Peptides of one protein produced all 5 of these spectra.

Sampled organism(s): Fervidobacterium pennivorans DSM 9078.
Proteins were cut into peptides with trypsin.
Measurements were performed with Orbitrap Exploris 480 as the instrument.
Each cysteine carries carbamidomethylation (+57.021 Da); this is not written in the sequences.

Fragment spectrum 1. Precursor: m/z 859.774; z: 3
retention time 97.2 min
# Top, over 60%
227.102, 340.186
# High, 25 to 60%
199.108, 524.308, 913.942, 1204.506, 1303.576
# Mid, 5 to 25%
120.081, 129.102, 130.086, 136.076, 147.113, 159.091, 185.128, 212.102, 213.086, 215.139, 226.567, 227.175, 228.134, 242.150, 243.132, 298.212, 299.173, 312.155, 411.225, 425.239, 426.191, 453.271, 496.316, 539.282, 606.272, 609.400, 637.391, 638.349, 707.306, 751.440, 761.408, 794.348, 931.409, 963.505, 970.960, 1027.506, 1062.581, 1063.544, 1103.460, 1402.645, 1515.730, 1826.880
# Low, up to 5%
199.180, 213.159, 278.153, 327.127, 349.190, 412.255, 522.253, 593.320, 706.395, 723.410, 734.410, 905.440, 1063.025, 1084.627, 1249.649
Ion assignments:
129.102: y1-18
130.086: y1-17
147.113: y1
185.128: internal LA
199.108: a2
199.180: internal IL-28
212.102: internal NP
213.086: internal PD
213.159: internal VL
215.139: internal EI-28
227.102: b2
227.175: internal IL
228.134: internal LN
243.132: internal EI
278.153: y2
298.212: internal ILA
299.173: internal ALN
312.155: internal PDV
327.127: internal NPD
340.186: b3
349.190: y3
412.255: internal LALN
425.239: internal PDVL
453.271: b4
496.316: a5
524.308: b5
606.272: y5
609.400: a6
637.391: b6
734.410: b7-17
751.440: b7
794.348: y7
913.942: y17(2+)
931.409: y8
963.505: b9
970.960: y18(2+)
1027.506: y19(2+)
1062.581: b10
1063.025: y20(2+)
1103.460: y10
1204.506: y11
1303.576: y12
1402.645: y13
1515.730: y14
1826.880: y17
Suggested sequence: PEILALNPDVLVVTGDHSTPCAMK
Confidence: very strong, 99%

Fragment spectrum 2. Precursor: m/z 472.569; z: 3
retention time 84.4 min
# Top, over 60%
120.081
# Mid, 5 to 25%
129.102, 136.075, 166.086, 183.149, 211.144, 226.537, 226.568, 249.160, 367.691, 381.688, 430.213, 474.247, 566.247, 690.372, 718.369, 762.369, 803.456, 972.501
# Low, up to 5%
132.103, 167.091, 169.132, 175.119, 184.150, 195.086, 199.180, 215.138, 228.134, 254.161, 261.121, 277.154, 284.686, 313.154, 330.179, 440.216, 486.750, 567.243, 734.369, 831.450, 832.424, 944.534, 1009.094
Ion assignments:
120.081: immonium F
166.086: y1
167.091: a2
183.149: internal PI-28
184.150: internal PI-28 13C
195.086: b2
211.144: internal PI
313.154: y2
381.688: b7(2+)
430.213: b8(2+)
486.750: b9(2+)
566.247: b5
734.369: a7
762.369: b7
972.501: b9
Suggested sequence: GHSFHPVPIMFF
Confidence: very strong, 99%

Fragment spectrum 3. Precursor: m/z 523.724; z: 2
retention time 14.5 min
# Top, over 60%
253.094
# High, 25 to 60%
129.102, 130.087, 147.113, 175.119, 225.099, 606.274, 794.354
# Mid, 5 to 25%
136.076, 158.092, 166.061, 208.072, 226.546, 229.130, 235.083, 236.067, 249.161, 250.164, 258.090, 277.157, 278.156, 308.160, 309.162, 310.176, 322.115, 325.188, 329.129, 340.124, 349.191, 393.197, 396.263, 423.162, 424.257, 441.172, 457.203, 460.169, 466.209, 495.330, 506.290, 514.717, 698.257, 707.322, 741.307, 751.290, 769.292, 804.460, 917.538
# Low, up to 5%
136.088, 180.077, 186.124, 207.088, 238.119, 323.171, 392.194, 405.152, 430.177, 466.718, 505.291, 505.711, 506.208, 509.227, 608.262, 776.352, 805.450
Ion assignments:
129.102: y1-18
130.087: y1-17
147.113: y1
225.099: a2
235.083: b2-18
253.094: b2
258.090: internal PC
278.156: y2
322.115: b3-18
329.129: internal PCA
340.124: b3
349.191: y3
423.162: b4-18
430.177: internal TPCA
441.172: b4
457.203: y8-18(2+)
460.169: internal PCAM
466.209: y8(2+)
509.227: y4
514.717: parent-18(2+)
606.274: y5
698.257: b6
707.322: y6
751.290: b7-18
769.292: b7
794.354: y7
Suggested sequence: DHSTPCAMK
Confidence: very strong, 99%

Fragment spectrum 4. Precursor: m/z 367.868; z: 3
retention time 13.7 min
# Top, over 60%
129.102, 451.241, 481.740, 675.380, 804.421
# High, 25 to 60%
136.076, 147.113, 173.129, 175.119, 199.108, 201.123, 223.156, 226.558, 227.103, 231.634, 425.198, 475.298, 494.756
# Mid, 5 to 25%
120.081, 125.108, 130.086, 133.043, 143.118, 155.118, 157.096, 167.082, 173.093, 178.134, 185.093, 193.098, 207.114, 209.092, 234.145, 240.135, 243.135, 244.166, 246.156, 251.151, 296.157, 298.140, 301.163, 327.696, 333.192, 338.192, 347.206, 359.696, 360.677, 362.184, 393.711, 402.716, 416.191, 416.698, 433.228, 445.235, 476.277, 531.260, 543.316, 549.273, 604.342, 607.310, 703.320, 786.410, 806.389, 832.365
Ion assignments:
173.129: a2
175.119: y1
201.123: b2
246.156: y2
298.140: internal PEA
301.163: y8(3+)
338.192: y6(2+)
347.206: y3
393.711: y7-18(2+)
402.716: y7(2+)
451.241: y8(2+)
475.298: y4
494.756: y9(2+)
604.342: y5
675.380: y6
786.410: y7-18
804.421: y7
Suggested sequence: LSPEAEKTAR
Confidence: very strong, 99%

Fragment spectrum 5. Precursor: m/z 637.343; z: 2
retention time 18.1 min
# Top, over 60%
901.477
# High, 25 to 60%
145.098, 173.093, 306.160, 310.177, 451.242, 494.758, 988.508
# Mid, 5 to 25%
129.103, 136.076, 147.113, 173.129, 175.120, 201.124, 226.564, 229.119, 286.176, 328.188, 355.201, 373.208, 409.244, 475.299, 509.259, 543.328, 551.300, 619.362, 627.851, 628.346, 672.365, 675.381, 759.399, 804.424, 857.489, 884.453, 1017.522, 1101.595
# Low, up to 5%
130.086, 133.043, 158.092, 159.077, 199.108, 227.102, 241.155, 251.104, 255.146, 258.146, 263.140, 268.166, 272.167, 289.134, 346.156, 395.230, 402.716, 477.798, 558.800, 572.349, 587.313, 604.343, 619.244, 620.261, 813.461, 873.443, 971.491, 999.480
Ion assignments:
145.098: a2
158.092: y1-17
173.093: b2
173.129: internal LS-28
175.120: y1
199.108: internal PE-28
201.124: internal LS
227.102: internal PE
258.146: internal EK
268.166: b3-18
286.176: b3
355.201: b4-18
373.208: b4
402.716: y7(2+)
451.242: y8(2+)
475.299: y4
494.758: y9(2+)
551.300: y10(2+)
587.313: y5-17
604.343: y5
675.381: y6
804.424: y7
884.453: y8-17
901.477: y8
971.491: y9-17
988.508: y9
1101.595: y10
Suggested sequence: TALSPEAEKTAR
Confidence: very strong, 99%

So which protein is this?
Probable 2,3-bisphosphoglycerate-independent phosphoglycerate mutase (apgM, H9UC07).

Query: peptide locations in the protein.
TALSPEAEKTAR (192-203), LSPEAEKTAR (194-203), PEILALNPDVLVVTGDHSTPCAMK (322-345), DHSTPCAMK (337-345), GHSFHPVPIMFF (346-357).

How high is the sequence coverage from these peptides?
The peptides cover 48 of the 403 residues, i.e. 12%.